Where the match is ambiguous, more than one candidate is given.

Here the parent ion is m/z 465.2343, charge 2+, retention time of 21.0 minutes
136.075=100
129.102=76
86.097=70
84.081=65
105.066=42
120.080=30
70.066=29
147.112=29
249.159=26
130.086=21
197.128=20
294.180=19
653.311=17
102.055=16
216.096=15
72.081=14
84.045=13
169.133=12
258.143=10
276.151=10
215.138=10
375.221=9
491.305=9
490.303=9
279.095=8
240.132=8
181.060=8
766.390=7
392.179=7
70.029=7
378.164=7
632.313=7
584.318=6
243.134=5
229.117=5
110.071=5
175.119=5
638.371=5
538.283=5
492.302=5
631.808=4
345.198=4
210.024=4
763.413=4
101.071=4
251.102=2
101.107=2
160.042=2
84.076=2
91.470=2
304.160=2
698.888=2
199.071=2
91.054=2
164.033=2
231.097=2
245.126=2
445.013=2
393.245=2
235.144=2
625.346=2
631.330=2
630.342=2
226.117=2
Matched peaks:
72.08 V immonium
84.05 E-H2O immonium
84.08 K-NH3 immonium
86.10 L/I immonium
101.11 K immonium
102.06 E immonium
129.10 y1-H2O
130.09 y1-NH3
136.08 Y immonium
147.11 y1
249.16 a2
258.14 y2-H2O
276.15 y2
375.22 y3
378.16 internal DYV
392.18 b3
538.28 y4
653.31 y5
766.39 y6
Rank 1: YLDYVEK [near certain]
Formula: C44H64N8O14
Monoisotopic mass: 928.4542 Da
Intensity explained: 61%
Bond coverage: 6 of 6
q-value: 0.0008
Protein match: Serpin B13 (SERPINB13, Q9UIV8)
Precursor neutral mass: 928.454 Da

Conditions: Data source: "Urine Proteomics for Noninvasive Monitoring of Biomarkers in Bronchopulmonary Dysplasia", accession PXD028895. Species of origin: Homo sapiens. Recorded for this sample: material: urine; time: within 72 hours of birth; extract: MStern Blotting tryptic digest. Digestion enzyme: trypsin. Acquisition details: instrument Q Exactive, fragmentation HCD.